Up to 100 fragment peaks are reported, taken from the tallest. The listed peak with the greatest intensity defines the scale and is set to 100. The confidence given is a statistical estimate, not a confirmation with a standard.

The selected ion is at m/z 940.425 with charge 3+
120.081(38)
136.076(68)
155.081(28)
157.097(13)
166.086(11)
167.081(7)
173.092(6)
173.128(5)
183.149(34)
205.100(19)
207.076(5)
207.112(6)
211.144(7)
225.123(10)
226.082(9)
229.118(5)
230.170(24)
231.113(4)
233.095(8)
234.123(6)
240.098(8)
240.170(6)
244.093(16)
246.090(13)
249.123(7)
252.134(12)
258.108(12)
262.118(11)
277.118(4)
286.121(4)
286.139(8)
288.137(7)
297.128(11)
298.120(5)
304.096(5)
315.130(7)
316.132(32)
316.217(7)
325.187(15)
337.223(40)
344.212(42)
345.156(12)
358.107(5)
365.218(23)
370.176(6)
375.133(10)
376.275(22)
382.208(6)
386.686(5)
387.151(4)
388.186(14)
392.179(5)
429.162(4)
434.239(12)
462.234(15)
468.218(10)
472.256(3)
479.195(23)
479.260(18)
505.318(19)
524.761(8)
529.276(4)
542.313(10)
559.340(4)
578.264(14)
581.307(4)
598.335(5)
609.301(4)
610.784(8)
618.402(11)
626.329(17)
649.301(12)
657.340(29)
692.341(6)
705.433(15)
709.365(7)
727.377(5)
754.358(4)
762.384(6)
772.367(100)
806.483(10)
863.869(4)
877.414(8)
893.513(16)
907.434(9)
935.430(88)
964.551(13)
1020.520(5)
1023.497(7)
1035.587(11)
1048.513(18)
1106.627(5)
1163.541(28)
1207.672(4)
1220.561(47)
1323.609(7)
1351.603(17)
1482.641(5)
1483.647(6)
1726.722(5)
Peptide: [TMT6plex]-NPTDDYLDGMMNEAPGPINFTMF, 90%; else [TMT6plex]-NPTDDYLDGMMNEAPGIPNFTMF, 5%
The order of two neighbouring residues is in doubt.
Elemental formula: C121[13C]4H184N27[15N]O40S3
Monoisotopic mass: 2818.2491 Da
Explained intensity: 51%
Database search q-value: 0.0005
Protein match: Myosin regulatory light chain sqh (sqh, P40423)
Protein positions: 66-88
Order not fixed by the main ion series: P2-T3, N12-A14, P15-T21
Fragment ions, taking the likeliest candidate:
166.086: y1
297.128: y2
1023.497: y9
344.212: b1
542.313: b3
657.340: b4
772.367: b5
935.430: b6
1048.513: b7
1163.541: b8
1220.561: b9
1351.603: b10
1482.641: b11
754.358: b5-H2O
316.217: a1
907.434: a6
1020.520: a7
1323.609: a10
252.134: int. PGP
286.139: int. LDG
304.096: int. DGM
315.130: int. NEA
325.187: int. PIN
365.218: int. PGPI
375.133: int. MNE
382.208: int. GPIN
392.179: int. DYL
429.162: int. PTDD
472.256: int. PINF
479.260: int. PGPIN
626.329: int. PGPINF
120.081: immonium F
136.076: immonium Y
230.170: tag ion
1483.647: b11 13C

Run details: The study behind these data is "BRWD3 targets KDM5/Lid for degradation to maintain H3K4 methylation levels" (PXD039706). Material from Drosophila melanogaster was analysed. Experimental condition: material: embryos; time: 18-24 h after egg laying; extract: anti-HA immunoprecipitation; mixed conditions: BRWD3-HA IP and Oregon-R control IP, 3 replicates each. Proteins were cut into peptides with trypsin. Acquired on Orbitrap Fusion with HCD.